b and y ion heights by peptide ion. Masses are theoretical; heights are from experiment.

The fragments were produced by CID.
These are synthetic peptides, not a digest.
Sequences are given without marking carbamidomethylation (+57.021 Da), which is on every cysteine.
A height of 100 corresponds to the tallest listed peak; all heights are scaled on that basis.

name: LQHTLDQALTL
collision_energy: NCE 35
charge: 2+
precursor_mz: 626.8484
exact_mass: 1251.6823
<233.150, 22> = y2
<242.150, 2> = b2
<346.234, 3> = y3
<354.687, 2> = b6²⁺
<379.209, 2> = b3
<417.271, 2> = y4
<418.717, 1> = b7²⁺
<454.235, 7> = b8²⁺
<480.257, 4> = b4
<506.277, 6> = y9²⁺
<510.777, 15> = b9²⁺
<545.329, 8> = y5
<561.301, 100> = b10²⁺
<570.306, 8> = y10²⁺
<593.341, 7> = b5
<660.356, 3> = y6
<708.367, 6> = b6
<773.440, 1> = y7
<836.426, 10> = b7
<874.488, 4> = y8
<907.463, 15> = b8
<1011.547, 2> = y9
<1020.547, 67> = b9
<1121.595, 2> = b10
//

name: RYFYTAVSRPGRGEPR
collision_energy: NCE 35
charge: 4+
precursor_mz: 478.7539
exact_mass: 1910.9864
<175.119, 3> = y1
<272.172, 28> = y2
<384.709, 2> = y7²⁺
<458.236, 3> = y4
<467.240, 5> = b3
<485.593, 3> = b12³⁺
<504.600, 2> = b13³⁺
<506.276, 2> = y9²⁺
<531.615, 5> = y14³⁺
<547.615, 100> = b14³⁺
<555.810, 2> = y10²⁺
<572.799, 2> = b9²⁺
<579.966, 3> = b15³⁺
<585.969, 9> = y15³⁺
<630.303, 3> = b4
<641.852, 1> = y12²⁺
<723.384, 3> = y13²⁺
<731.351, 1> = b5
<802.388, 3> = b6
//

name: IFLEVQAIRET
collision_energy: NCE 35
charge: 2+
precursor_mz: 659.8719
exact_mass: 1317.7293
<249.108, 5> = y2
<261.160, 17> = b2
<374.244, 8> = b3
<405.209, 100> = y3
<473.254, 2> = y8²⁺
<503.286, 13> = b4
<518.293, 35> = y4
<529.796, 22> = y9²⁺
<535.821, 35> = b9²⁺
<589.330, 31> = y5
<600.343, 69> = b10²⁺
<602.355, 24> = b5
<603.330, 17> = y10²⁺
<717.389, 34> = y6
<730.413, 16> = b6
<801.451, 32> = b7
<816.457, 26> = y7
<914.535, 59> = b8
<945.500, 18> = y8
<1058.584, 20> = y9
<1070.636, 31> = b9
<1199.678, 3> = b10
//

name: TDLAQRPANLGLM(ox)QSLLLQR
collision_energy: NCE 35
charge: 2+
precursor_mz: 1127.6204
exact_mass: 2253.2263
<685.363, 6> = b6
<1019.583, 100> = y18²⁺
<1080.580, 3> = b10
<1569.878, 6> = y14
//

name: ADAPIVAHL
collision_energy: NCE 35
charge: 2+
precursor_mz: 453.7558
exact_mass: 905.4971
<187.071, 18> = b2
<258.108, 39> = b3
<269.161, 8> = y2
<325.205, 81> = y6²⁺
<340.198, 28> = y3
<355.161, 4> = b4
<360.724, 94> = y7²⁺
<388.208, 5> = b8²⁺
<418.237, 1> = y8²⁺
<439.266, 27> = y4
<468.245, 7> = b5
<552.350, 31> = y5
<567.314, 12> = b6
<638.351, 3> = b7
<649.403, 100> = y6
<720.440, 30> = y7
<775.410, 5> = b8
<835.467, 2> = y8
//

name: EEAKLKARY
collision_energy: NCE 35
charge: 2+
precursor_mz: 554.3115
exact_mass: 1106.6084
<182.081, 3> = y1
<259.092, 3> = b2
<330.130, 4> = b3
<338.182, 4> = y2
<389.750, 11> = y6²⁺
<409.219, 23> = y3
<425.269, 100> = y7²⁺
<458.225, 4> = b4
<463.775, 66> = b8²⁺
<489.790, 25> = y8²⁺
<537.314, 52> = y4
<571.309, 7> = b5
<650.398, 50> = y5
<699.404, 3> = b6
<778.493, 9> = y6
<849.531, 9> = y7
//

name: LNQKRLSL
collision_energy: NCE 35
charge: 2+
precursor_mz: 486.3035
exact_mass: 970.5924
<219.134, 4> = y2
<228.134, 10> = b2
<242.648, 2> = b4²⁺
<244.663, 1> = y4²⁺
<320.698, 1> = b5²⁺
<332.218, 1> = y3
<356.193, 4> = b3
<372.740, 10> = y6²⁺
<377.240, 7> = b6²⁺
<420.756, 18> = b7²⁺
<429.761, 100> = y7²⁺
<616.414, 19> = y5
<640.389, 6> = b5
<744.473, 21> = y6
<753.473, 4> = b6
<840.505, 2> = b7
<858.516, 2> = y7
//

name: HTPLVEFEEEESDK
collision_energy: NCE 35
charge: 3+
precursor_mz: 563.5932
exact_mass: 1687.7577
<175.090, 2> = y3²⁺
<225.129, 1> = b4²⁺
<239.114, 2> = b2
<262.140, 14> = y2
<274.663, 10> = b5²⁺
<304.132, 2> = y5²⁺
<339.184, 18> = b6²⁺
<349.172, 32> = y3
<368.653, 9> = y6²⁺
<412.719, 33> = b7²⁺
<433.175, 15> = y7²⁺
<449.251, 27> = b4
<477.240, 91> = b8²⁺
<478.214, 40> = y4
<506.709, 90> = y8²⁺
<541.761, 85> = b9²⁺
<548.319, 73> = b5
<571.230, 4> = y9²⁺
<606.283, 43> = b10²⁺
<607.257, 52> = y5
<620.764, 7> = y10²⁺
<670.804, 58> = b11²⁺
<677.362, 100> = b6
<714.320, 51> = b12²⁺
<725.833, 4> = y12²⁺
<736.300, 75> = y6
<771.833, 16> = b13²⁺
<776.357, 3> = y13²⁺
<824.430, 23> = b7
<865.342, 36> = y7
<953.473, 11> = b8
<1012.411, 21> = y8
<1082.515, 2> = b9
<1141.453, 3> = y9
//

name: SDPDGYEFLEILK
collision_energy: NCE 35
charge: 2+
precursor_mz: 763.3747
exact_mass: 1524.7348
<373.281, 1> = y3
<502.324, 3> = y4
<615.408, 2> = y5
<635.231, 4> = b6
<662.345, 100> = y11²⁺
<719.859, 2> = y12²⁺
<891.519, 8> = y7
<911.342, 1> = b8
<1024.426, 3> = b9
<1054.582, 2> = y8
<1111.603, 4> = y9
<1153.468, 1> = b10
<1226.630, 1> = y10
<1266.552, 2> = b11
<1323.683, 3> = y11
<1379.637, 2> = b12
//

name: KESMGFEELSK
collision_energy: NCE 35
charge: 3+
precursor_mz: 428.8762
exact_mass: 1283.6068
<147.113, 9> = y1
<173.092, 4> = b3²⁺
<234.145, 30> = y2
<238.612, 8> = b4²⁺
<258.145, 8> = b2
<267.123, 11> = b5²⁺
<303.161, 21> = y5²⁺
<340.657, 36> = b6²⁺
<345.177, 6> = b3
<347.229, 23> = y3
<376.695, 48> = y6²⁺
<405.179, 94> = b7²⁺
<469.700, 29> = b8²⁺
<470.726, 6> = y8²⁺
<476.271, 95> = y4
<514.242, 7> = y9²⁺
<526.242, 29> = b9²⁺
<533.239, 77> = b5
<569.758, 17> = b10²⁺
<578.763, 9> = y10²⁺
<605.314, 100> = y5
<680.307, 31> = b6
<752.383, 10> = y6
<809.350, 18> = b7
<938.392, 3> = b8
//

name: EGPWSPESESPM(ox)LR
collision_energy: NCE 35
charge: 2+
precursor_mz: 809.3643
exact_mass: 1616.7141
<284.124, 3> = b3
<470.203, 2> = b4
<531.250, 3> = y9²⁺
<532.291, 16> = y4
<557.235, 11> = b5
<574.766, 4> = y10²⁺
<619.323, 21> = y5
<716.332, 28> = y12²⁺
<744.843, 2> = y13²⁺
<748.366, 5> = y6
<783.331, 3> = b7
<835.398, 10> = y7
<964.440, 3> = y8
<999.405, 5> = b9
<1061.493, 100> = y9
<1086.438, 4> = b10
<1148.525, 21> = y10
<1443.610, 1> = b13
//

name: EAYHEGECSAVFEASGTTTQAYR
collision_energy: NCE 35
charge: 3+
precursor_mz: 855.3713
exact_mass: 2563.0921
<269.143, 15> = y4²⁺
<338.182, 31> = y2
<409.219, 31> = y3
<528.259, 8> = y10²⁺
<537.278, 31> = y4
<567.711, 8> = b10²⁺
<592.781, 8> = y11²⁺
<617.246, 15> = b11²⁺
<638.326, 54> = y5
<666.315, 8> = y12²⁺
<690.780, 8> = b12²⁺
<739.373, 38> = y6
<755.301, 46> = b13²⁺
<790.820, 100> = b14²⁺
<794.884, 8> = y15²⁺
<816.316, 15> = b7
<834.336, 85> = b15²⁺
<840.421, 62> = y7
<897.442, 77> = y8
<913.370, 15> = b17²⁺
<963.894, 31> = b18²⁺
<967.931, 15> = y18²⁺
<984.474, 54> = y9
<1014.418, 46> = b19²⁺
<1055.512, 23> = y10
<1078.447, 69> = b20²⁺
<1113.966, 85> = b21²⁺
<1134.416, 15> = b10
<1195.498, 92> = b22²⁺
<1233.484, 31> = b11
<1380.552, 8> = b12
//